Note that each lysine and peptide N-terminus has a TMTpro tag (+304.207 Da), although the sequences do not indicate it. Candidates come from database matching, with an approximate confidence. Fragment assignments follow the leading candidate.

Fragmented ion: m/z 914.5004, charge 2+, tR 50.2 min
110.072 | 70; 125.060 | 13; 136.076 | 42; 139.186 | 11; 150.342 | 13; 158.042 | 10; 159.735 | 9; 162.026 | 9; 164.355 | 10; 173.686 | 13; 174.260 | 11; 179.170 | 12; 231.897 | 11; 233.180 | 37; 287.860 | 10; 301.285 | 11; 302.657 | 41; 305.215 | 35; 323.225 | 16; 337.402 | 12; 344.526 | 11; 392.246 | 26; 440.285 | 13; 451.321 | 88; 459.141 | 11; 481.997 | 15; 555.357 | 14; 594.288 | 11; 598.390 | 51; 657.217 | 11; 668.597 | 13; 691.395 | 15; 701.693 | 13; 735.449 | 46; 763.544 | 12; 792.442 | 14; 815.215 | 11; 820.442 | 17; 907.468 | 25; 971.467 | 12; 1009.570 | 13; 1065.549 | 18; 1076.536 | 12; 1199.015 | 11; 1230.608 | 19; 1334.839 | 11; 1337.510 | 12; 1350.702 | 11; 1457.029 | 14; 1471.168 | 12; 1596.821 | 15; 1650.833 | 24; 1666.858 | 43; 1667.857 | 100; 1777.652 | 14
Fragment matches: 451.321 [y1+ +K], 598.390 [y2+ +F], 735.449 [y3+ +H], 392.246 [b1+ +S], 691.395 [b4+ +LGE], 820.442 [b5+ +E], 907.468 [b6+ +S], 1230.608 [b8+ +WH], 792.442 [a5+], 110.072 [immonium H], 305.215 [whole tag]
Suggested sequence: SLGEESWHFK
Reliability: very high
Mods: only the fixed ones
Elemental formula: C72[13C]14H128N16[15N]4O23
Theoretical neutral mass: 1826.9812 Da
Mass error: +2.7 ppm
Matched intensity: 35%
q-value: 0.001
Source protein: Neural cell adhesion molecule 1 (Ncam1, P13595)
Species: Mus musculus
Measured neutral mass: 1826.986 Da
Residues the ladder does not order: L2-E4

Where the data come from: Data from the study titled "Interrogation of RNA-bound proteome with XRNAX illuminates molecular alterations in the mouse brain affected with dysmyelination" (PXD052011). The material is from Mus musculus. The study used XRNAX RNA-protein interactome capture after UV crosslinking of mouse brain homogenates to profile RNA-bound proteins in dysmyelinated (shiverer) brain compared with wild type, alongside whole brain proteomics. Homogenization by cryo-pulverization or Dounce homogenization was also compared. Samples were TMT-multiplexed, so each run holds several conditions. Conditions of this sample: material: whole brain. Enzyme used for proteolysis: trypsin. Which instrument and fragmentation? Q Exactive HF-X and HCD.